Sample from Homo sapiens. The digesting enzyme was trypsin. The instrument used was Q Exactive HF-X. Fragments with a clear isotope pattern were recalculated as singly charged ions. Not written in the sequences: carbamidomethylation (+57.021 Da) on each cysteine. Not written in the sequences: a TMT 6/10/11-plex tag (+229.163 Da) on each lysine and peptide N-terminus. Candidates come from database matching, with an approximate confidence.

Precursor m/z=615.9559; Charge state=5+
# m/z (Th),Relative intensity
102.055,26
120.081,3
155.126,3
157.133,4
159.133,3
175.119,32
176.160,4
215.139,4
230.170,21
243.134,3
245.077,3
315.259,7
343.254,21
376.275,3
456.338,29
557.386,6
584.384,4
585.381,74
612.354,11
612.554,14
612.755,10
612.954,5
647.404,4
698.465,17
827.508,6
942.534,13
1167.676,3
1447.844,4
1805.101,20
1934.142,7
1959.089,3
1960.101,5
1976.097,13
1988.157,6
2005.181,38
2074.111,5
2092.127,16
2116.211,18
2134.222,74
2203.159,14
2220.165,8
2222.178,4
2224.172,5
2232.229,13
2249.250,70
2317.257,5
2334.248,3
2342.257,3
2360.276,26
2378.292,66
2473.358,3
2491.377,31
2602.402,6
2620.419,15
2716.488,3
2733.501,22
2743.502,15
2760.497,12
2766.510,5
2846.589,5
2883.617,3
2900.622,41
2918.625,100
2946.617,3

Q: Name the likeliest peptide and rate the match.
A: IIEIEDEAEKWQKEKDR
Chance of being right: 99%
Lower-ranked matches: none in contention

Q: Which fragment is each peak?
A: 175.119 y1+, 647.404 y3+, 1447.844 y7+, 1805.101 y8+, 1934.142 y9+, 2005.181 y10+, 2134.222 y11+, 2249.250 y12+, 2378.292 y13+, 2491.377 y14+, 2620.419 y15+, 2733.501 y16+, 343.254 b1+, 456.338 b2+, 585.381 b3+, 698.465 b4+, 827.508 b5+, 942.534 b6+, 1988.157 y10-NH3+, 2116.211 y11-H2O+, 2232.229 y12-NH3+, 2360.276 y13-H2O+, 2473.358 y14-H2O+, 2602.402 y15-H2O+, 2716.488 y16-NH3+, 2883.617 b16-H2O+, 315.259 a1+, 557.386 a3+, 612.354 precursor-H2O^5, 612.554 precursor-NH3^5, 215.139 int. IE-CO, 243.134 int. IE, 245.077 int. ED, 102.055 E immonium, 230.170 intact tag, 612.755 precursor-NH3^5 iso1, 612.954 precursor-NH3^5 iso2

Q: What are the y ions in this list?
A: y1, y3, y7, y8, y9, y10, y11, y12, y13, y14, y15 and y16.

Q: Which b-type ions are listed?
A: b1, b2, b3, b4, b5 and b6.

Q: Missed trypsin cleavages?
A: 3; cleavage was missed after K10, K13 and K15.